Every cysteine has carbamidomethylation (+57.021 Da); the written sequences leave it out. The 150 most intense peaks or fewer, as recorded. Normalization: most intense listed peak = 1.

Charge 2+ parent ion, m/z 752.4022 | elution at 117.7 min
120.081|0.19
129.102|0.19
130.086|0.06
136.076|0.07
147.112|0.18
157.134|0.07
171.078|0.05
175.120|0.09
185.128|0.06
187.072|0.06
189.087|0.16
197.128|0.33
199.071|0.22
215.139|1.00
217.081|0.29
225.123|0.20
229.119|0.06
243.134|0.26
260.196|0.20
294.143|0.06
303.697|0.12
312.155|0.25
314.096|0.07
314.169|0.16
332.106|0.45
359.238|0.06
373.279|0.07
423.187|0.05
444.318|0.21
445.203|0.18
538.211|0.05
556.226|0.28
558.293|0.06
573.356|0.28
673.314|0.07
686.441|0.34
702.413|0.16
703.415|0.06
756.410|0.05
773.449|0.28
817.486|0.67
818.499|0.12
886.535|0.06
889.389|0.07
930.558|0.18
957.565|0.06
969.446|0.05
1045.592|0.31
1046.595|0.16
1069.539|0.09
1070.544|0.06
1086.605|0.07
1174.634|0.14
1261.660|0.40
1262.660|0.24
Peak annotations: {"129.102": "y1-H2O", "130.086": "y1-NH3", "147.112": "y1", "157.134": "int. AL-CO", "185.128": "int. AL", "189.087": "int. SE-CO", "199.071": "int. SE-H2O", "215.139": "a2", "217.081": "int. SE", "225.123": "b2-H2O", "229.119": "int. DI", "243.134": "b2", "260.196": "y2", "312.155": "b3-H2O", "314.096": "int. SED-H2O", "314.169": "int. LEA", "332.106": "int. SED", "373.279": "y3", "444.318": "y4", "556.226": "b5-H2O", "573.356": "y5", "686.441": "y6", "817.486": "y7", "930.558": "y8", "1045.592": "y9", "1046.595": "y9 13C", "1174.634": "y10", "1261.660": "y11", "1262.660": "y11 13C"}
Likeliest peptide: ELSEDIMLEALLK - 0.99
Calculated mass: 1502.7902 Da | Precursor error: -0.2 ppm | Matched intensity: 74% | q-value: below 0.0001 | Protein match: Polyribonucleotide nucleotidyltransferase (pnp, Q8DWB2) | Position in protein: 193-205 | Taxon: Streptococcus mutans | Precursor neutral mass: 1502.790 Da | Residues whose order the peaks leave open: E1-L2

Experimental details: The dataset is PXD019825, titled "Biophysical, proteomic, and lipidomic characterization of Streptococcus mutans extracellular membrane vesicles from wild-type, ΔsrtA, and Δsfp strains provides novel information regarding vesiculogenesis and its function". The sample is from Streptococcus mutans serotype C. Conditions of this sample: material: cytoplasmic membrane; medium: Terleckyj defined medium; genotype: sfp deletion. Proteolysis was carried out with trypsin. Instrument of acquisition: Q Exactive HF.